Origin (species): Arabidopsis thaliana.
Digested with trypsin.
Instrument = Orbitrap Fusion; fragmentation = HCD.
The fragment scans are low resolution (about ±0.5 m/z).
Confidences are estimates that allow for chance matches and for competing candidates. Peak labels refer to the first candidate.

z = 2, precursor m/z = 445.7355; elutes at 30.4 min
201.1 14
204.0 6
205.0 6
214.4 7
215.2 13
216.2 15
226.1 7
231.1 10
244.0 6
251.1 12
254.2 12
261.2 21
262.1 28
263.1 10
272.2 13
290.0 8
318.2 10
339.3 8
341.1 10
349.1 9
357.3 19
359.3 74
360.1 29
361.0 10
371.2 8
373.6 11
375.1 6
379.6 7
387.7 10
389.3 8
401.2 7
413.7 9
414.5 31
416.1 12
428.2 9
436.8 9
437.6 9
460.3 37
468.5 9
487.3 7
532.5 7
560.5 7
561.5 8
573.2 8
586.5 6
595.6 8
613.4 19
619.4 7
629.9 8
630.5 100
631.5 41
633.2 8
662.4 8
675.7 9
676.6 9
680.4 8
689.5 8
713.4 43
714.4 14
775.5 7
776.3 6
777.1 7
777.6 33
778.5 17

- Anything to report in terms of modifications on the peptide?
  Yes. To be listed: oxidation on M2.

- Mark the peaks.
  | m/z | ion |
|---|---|
| 630.5 | y6 |
| 359.3 | y3 |
| 631.5 | y6 13C |
| 460.3 | y4 |
| 777.6 | y7 |
| 262.1 | y2 |
| 261.2 | b2 |
| 613.4 | y6-NH3 |
| 778.5 | y7 13C |
| 318.2 | b3 |
| 436.8 | parent-H2O++ |
| 389.3 | y7++ |
| 532.5 | b5 |

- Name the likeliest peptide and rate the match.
  LM[+15.9949]GLTPDK
How sure: very strong, 99%

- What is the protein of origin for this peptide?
  Proteasome assembly chaperone 2 (At3g18940, A0A5S9XDH9), residues 246 to 253 (other genes whose proteins hold it: 2).